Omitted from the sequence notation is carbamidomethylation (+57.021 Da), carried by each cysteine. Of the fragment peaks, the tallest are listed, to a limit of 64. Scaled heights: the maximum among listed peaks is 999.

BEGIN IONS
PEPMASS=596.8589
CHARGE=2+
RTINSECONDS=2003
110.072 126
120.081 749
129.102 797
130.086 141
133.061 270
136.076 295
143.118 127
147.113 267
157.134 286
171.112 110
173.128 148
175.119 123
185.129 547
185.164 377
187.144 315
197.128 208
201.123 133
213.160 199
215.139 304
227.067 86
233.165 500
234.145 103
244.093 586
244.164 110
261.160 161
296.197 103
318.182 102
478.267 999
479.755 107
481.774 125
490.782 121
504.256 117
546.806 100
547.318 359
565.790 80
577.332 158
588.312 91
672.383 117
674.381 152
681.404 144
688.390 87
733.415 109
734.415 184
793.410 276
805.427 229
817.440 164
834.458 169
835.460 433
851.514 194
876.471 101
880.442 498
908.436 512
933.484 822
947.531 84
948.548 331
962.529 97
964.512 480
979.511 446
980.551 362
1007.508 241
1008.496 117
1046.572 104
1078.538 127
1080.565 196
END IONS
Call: VLEGLHNLGIK, probability 0.98
Mods: none; Elemental formula: C54H93N15O15; Precursor error: +4.8 ppm; Matched intensity: 20%; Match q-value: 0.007; Order taken from the database: G4-L5, H6-I10
Marked peaks:
  110.072 imm. H
  129.102 y1-18
  130.086 y1-17
  147.113 y1
  185.164 a2
  213.160 b2
  481.774 y9-18^2+
  490.782 y9^2+
  547.318 y10^2+
  681.404 y6
  851.514 y8
  980.551 y9
Likely also present: ITVSSEVPFSK (2+, m/z 597.32): b2 215.139, y2 234.145, y4 478.267, y5 577.332, y7 793.410, y8 880.442, y9 979.511

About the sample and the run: Species sampled: Scophthalmus maximus. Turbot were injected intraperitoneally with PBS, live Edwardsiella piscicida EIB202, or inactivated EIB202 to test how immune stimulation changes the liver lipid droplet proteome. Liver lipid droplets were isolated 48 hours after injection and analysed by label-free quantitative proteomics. Sample details: material: liver lipid droplets; time: 48 hours post-injection; treatment: PBS injection (control). The peptides come from proteins digested with trypsin. The instrument was Q Exactive HF, and the fragmentation method was HCD.